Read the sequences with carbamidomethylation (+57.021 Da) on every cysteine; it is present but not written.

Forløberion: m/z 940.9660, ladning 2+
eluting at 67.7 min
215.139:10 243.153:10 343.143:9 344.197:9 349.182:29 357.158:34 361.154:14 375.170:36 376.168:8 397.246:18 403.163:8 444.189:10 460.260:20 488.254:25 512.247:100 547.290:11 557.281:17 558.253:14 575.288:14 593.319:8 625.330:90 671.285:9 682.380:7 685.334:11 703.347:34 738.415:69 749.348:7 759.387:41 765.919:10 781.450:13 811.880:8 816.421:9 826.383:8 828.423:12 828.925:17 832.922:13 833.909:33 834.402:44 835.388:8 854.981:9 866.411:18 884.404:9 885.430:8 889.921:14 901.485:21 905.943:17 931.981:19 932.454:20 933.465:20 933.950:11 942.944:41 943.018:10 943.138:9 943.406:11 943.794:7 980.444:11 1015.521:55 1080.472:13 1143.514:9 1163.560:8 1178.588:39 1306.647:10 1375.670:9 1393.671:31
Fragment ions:
349.182 y3
512.247 y4
625.330 y5
738.415 y6
901.485 y7
1015.521 y8
1178.588 y9
1306.647 y10
1393.671 y11
833.909 y13++
215.139 b2
375.170 b3
488.254 b4
575.288 b5
703.347 b6
866.411 b7
980.444 b8
1143.514 b9
1375.670 y11-H2O
357.158 b3-H2O
557.281 b5-H2O
685.334 b6-H2O
460.260 a4
547.290 a5
932.454 precursor-NH3++
343.143 internal CLS-H2O
361.154 internal CLS
Peptide call: LTCLSQYNYLIYSSR (0.99)
Calculated monoisotopic mass: 1879.9138 Da | Mass error: +1.9 ppm | Neutral mass: 1879.917 Da

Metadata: Taxonomy: Adineta vaga. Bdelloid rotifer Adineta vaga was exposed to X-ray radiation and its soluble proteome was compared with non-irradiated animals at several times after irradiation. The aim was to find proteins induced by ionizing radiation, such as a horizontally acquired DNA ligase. The sample: material: whole animal soluble protein extract. Protease used: trypsin. Data were collected on timsTOF Pro.